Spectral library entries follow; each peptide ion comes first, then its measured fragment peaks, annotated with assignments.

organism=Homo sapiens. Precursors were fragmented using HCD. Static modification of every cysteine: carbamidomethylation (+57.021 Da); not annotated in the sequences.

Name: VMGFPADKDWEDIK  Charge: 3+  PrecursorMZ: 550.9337
110.097/59
120.081/404 [imm. F]
129.102/261 [y1-H2O]
130.086/120 [y1-NH3]
136.076/42
141.102/59 [internal-PA-CO]
147.113/281 [y1]
155.118/730
157.097/52
169.097/60 [internal-PA]
177.102/188 [internal-GF-CO]
189.069/68 [internal-MG]
199.181/122
203.121/680 [a2]
205.099/99 [internal-GF]
227.175/39
231.116/168 [b2]
242.187/48 [y2-H2O]
260.197/519 [y2]
284.124/141 [internal-PAD]
288.137/102 [b3]
294.181/136
330.952/68
336.137/61 [internal-MGF]
346.930/58
375.227/54 [y3]
406.949/40
407.211/37
412.220/86 [internal-PADK]
430.932/79
479.202/77
490.954/96
504.270/31 [y4]
509.235/36
527.249/67 [internal-PADKD]
560.272/43 [y9 2+]
600.289/34 [y10-NH3 2+]
608.796/999 [y10 2+]
629.289/94
659.649/40
668.319/42
674.271/31
682.330/56 [y11 2+]
690.346/106 [y5]
710.841/316 [y12 2+]
713.326/35 [internal-PADKDW]
742.371/83
776.359/185 [y13 2+]
805.373/111 [y6]
814.909/94
815.411/120
841.885/43
842.374/79
872.426/45
933.470/86 [y7]
939.388/31
957.396/288
1048.494/113 [y8]
1057.548/35
1070.479/97
1119.532/111 [y9]
1161.483/72
1216.586/231 [y10]
1292.522/49
Probability correct: 99%

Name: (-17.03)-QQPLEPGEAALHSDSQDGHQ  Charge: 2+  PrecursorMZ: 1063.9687
110.071/231 [imm. H]
110.622/18
111.270/18
121.593/20
175.331/22
179.806/23
183.149/717 [internal-PL-CO]
187.072/35 [internal-GE]
190.782/25
195.087/144 [internal-GH]
196.452/26
211.143/437 [internal-PL]
220.794/30
236.984/27
240.097/64 [b2]
243.133/39 [internal-LE]
258.109/32 [internal-GEA]
284.126/173
292.129/44
306.118/132
309.153/175 [a3]
334.442/34
337.149/680 [b3]
340.186/999 [internal-PLE]
341.155/46 [y3]
355.160/172 [internal-PGEA]
414.770/33
422.241/230 [a4]
426.200/76
450.234/327 [b4]
456.181/40 [y4]
466.185/37
511.282/121
539.281/179 [internal-PGEAAL]
579.274/60 [b5]
671.270/169 [y6]
676.333/130 [b6]
687.803/49
688.692/36
701.804/120
765.833/180 [y15-H2O 2+]
766.324/164 [y15-NH3 2+]
774.833/525 [y15 2+]
830.345/54 [y16-H2O 2+]
873.334/268 [y8]
878.414/77
912.493/42
944.923/60
985.030/40
1010.394/373 [y9]
1020.399/45
1123.463/72 [y10]
1124.485/60
1194.494/61 [y11]
1208.516/67
1209.512/131
1265.534/152 [y12]
1402.597/57
1404.592/43
1530.667/58 [y15-H2O]
1532.631/53
1548.665/518 [y15]
Probability correct: 99%